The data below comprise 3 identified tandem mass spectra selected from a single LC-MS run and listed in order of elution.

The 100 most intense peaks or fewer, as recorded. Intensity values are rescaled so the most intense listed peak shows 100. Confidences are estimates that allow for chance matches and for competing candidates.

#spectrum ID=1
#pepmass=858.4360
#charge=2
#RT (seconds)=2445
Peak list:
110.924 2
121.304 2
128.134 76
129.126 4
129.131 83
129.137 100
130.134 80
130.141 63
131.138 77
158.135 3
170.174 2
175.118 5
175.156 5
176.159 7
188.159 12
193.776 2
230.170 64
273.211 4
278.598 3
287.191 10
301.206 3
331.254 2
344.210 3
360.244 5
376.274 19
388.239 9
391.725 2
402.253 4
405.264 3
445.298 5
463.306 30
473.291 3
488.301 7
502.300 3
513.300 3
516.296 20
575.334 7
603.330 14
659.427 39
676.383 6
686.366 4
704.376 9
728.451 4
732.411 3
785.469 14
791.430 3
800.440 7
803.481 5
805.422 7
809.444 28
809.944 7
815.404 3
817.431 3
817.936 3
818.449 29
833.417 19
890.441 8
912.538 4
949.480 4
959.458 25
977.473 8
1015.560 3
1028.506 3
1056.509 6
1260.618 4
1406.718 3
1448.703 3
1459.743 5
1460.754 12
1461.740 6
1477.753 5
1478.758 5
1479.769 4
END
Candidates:
1. (tmt)-GTQSTEGS(ph)PVSK(tmt), 0.99
Chemical formula: C63[13C]8H121N16[15N]2O28P; Precursor error: +1.8 ppm; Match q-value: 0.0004; Protein: Protein FAM83D (FAM83D, Q9H4H8); Taxon: Homo sapiens
Fragment ions: tag reporter (129.14), tag reporter (129.13), tag reporter (130.13), tag reporter (131.14), tag reporter (128.13), tag ion (230.17), tag reporter (130.14), y4 (659.43), y2 (463.31), precursor-H3PO4²⁺ (809.44), b8-H3PO4 (959.46), b3 (516.30), y1 (376.27), b6 (833.42), y6-H3PO4 (785.47), b4 (603.33), b1 (287.19), b2 (388.24), b5 (704.38), b7 (890.44), a4 (575.33), precursor-H3PO4²⁺ M+1 (809.94), a6 (805.42), a3 (488.30), b9-H3PO4 (1056.51), a5 (676.38), a2 (360.24), y2-H2O (445.30), b5-H2O (686.37), y5-H3PO4 (728.45), tag reporter (129.13), b6-H2O (815.40), y8-H3PO4 (1015.56)

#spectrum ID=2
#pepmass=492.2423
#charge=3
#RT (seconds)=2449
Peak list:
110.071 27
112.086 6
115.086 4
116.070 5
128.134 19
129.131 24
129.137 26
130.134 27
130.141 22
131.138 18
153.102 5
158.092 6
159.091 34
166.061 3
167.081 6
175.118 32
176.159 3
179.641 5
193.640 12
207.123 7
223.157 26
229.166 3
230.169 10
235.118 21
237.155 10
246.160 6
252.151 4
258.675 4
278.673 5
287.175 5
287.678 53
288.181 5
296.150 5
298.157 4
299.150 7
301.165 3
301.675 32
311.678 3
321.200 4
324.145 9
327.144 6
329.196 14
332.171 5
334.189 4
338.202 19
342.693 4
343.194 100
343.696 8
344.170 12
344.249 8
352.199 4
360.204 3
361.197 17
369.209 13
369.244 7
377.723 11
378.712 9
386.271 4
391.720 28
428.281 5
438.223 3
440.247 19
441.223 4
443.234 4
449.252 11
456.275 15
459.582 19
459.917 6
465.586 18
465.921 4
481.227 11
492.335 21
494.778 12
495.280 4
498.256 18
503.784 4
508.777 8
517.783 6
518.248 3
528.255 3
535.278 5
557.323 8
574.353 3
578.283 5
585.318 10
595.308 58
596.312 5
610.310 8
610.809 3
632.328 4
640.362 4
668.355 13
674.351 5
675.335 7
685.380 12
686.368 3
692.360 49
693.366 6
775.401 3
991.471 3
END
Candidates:
1. (tmt)-RSET(ph)PPHWR, 0.99
Chemical formula: C59[13C]4H97N19[15N]O19P; Precursor error: -2.1 ppm; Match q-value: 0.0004; Protein: Peptidyl-prolyl cis-trans isomerase G (PPIG, Q13427); Taxon: Homo sapiens
Fragment ions: b4-H3PO4²⁺ (343.19), y4 (595.31), y5 (692.36), W immonium (159.09), b3²⁺ (301.68), y1 (175.12), b5-H3PO4²⁺ (391.72), H immonium (110.07), tag reporter (130.13), tag reporter (129.14), tag reporter (129.13), tag reporter (130.14), internal PH (235.12), precursor-H3PO4³⁺ (459.58), b6-H3PO4²⁺ (440.25), tag reporter (128.13), tag reporter (131.14), y3 (498.26), y2 (361.20), b2-NH3 (456.28), y2-NH3 (344.17), b4-H3PO4 (685.38), b1²⁺ (193.64), y3-NH3 (481.23), b2²⁺ (237.16), b3-NH3 (585.32), tag ion (230.17), internal HW (324.15), b7-H3PO4²⁺ (508.78), b4-H3PO4²⁺ M+1 (343.70), internal PH-CO (207.12), y5-NH3 (675.34), precursor-H3PO4³⁺ M+1 (459.92), R-NH3 immonium (112.09), y5 M+1 (693.37), y1-NH3 (158.09), y4 M+1 (596.31), internal PPH (332.17), y4-NH3 (578.28), internal HW-CO (296.15), y4²⁺ (298.16), b1 (386.27), internal PPHW (518.25), y6-H3PO4 (775.40), a3 (574.35), y8-H3PO4 (991.47)

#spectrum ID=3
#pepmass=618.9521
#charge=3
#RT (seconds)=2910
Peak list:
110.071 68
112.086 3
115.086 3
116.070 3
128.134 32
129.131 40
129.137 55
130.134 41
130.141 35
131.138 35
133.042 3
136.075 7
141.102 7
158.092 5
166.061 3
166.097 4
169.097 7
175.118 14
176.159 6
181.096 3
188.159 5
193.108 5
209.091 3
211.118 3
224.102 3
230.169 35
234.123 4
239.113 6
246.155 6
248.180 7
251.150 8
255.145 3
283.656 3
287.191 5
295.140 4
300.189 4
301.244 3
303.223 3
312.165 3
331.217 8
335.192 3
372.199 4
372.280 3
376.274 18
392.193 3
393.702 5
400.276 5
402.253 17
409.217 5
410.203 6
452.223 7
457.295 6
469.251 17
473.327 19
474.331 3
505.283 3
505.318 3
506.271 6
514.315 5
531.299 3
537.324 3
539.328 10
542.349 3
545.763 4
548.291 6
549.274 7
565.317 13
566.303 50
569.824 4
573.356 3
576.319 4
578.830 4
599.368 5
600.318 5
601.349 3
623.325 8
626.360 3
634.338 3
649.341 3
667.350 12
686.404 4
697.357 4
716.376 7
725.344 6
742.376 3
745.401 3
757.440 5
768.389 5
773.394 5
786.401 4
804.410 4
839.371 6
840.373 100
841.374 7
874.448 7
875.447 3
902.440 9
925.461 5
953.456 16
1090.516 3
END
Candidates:
1. (tmt)-TAYC(cam)DIHTPPGS(ph)AR, 0.95
Chemical formula: C73[13C]4H121N21[15N]O27PS; Precursor error: +0.6 ppm; Protein: Peregrin (BRPF1, P55201); Taxon: Homo sapiens
Fragment ions: b5 (840.37), H immonium (110.07), tag reporter (129.14), y6-H3PO4 (566.30), tag reporter (130.13), tag reporter (129.13), tag reporter (131.14), tag reporter (130.14), tag ion (230.17), tag reporter (128.13), y5-H3PO4 (469.25), b2 (402.25), b6 (953.46), y1 (175.12), b3 (565.32), y7-H3PO4 (667.35), b1 (331.22), internal IH (251.15), Y immonium (136.08), b5 M+1 (841.37), b4 (725.34), y2 (246.16), internal HT (239.11), a6 (925.46), y1-NH3 (158.09), b7²⁺ (545.76), y8-H3PO4 (804.41), y4-H3PO4 (372.20), C(cam) immonium (133.04), y6-H3PO4²⁺ (283.66), a3 (537.32), internal HT-CO (211.12), a1 (303.22), R-NH3 immonium (112.09), b7 (1090.52)

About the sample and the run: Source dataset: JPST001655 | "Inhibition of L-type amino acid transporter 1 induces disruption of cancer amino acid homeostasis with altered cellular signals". The specimen is from Homo sapiens. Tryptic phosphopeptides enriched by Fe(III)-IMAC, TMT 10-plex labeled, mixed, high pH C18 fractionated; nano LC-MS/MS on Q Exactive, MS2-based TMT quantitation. Conditions of this sample: material: biliary tract cancer cells; strain: KKU-055; time: 30 min; extract: Fe(III)-IMAC phosphopeptide enrichment. Proteolytic enzyme: trypsin. Acquisition was done on Q Exactive.